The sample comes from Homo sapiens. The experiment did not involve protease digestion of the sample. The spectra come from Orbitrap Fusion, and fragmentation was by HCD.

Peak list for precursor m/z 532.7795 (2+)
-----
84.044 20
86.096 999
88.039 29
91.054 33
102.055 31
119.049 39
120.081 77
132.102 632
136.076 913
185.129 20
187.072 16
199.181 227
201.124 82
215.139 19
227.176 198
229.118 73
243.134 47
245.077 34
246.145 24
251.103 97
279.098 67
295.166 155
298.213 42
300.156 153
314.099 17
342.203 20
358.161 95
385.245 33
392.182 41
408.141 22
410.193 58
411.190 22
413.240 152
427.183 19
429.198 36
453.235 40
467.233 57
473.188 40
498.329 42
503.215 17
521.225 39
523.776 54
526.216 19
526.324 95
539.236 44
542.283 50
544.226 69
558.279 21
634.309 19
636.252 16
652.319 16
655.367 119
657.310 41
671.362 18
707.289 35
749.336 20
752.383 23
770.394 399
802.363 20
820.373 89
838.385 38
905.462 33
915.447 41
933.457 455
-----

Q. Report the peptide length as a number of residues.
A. It has 9 residues.

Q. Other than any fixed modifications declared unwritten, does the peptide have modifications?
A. No, none.

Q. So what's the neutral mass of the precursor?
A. It comes to 1063.544 Da, via (m/z − 1.00728) × 2.

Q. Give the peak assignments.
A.
y1+ +L 132.102
y2+ +Y 295.166
y3+ +D 410.193
y4+ +E 539.236
y5+ +L 652.319
y7+ +AD 838.385
b2+ +IL 227.176
b3+ +A 298.213
b4+ +D 413.240
b5+ +L 526.324
b6+ +E 655.367
b7+ +D 770.394
b8+ +Y 933.457
y3-H2O+ 392.182
y4-H2O+ 521.225
y5-H2O+ 634.309
y6-H2O+ 749.336
y7-H2O+ 820.373
b7-H2O+ 752.383
b8-H2O+ 915.447
a2+ 199.181
a4+ 385.245
a5+ 498.329
a8+ 905.462
precursor-H2O++ 523.776
int(LA) 185.129
int(AD) 187.072
int(DL-CO) 201.124
int(LE-CO) 215.139
int(DL) 229.118
int(LE) 243.134
int(ED) 245.077
int(DY-CO) 251.103
int(DY) 279.098
int(LAD) 300.156
int(DLE) 358.161
int(EDY) 408.141
int(ADLE) 429.198
int(DLED) 473.188
imm(E-H2O) 84.044
imm(L/I) 86.096
imm(D) 88.039
imm(E) 102.055
imm(Y) 136.076

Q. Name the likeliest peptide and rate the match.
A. ILADLEDYL
Certainty: 0.99

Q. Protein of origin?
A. Eukaryotic translation initiation factor 3 subunit C-like protein (EIF3CL, B5ME19), residues 109 to 117; number of other genes with the same peptide: 1.

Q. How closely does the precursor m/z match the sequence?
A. Error +0.7 ppm vs. calculated m/z 532.7791.

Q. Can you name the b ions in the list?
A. b2, b3, b4, b5, b6, b7 and b8.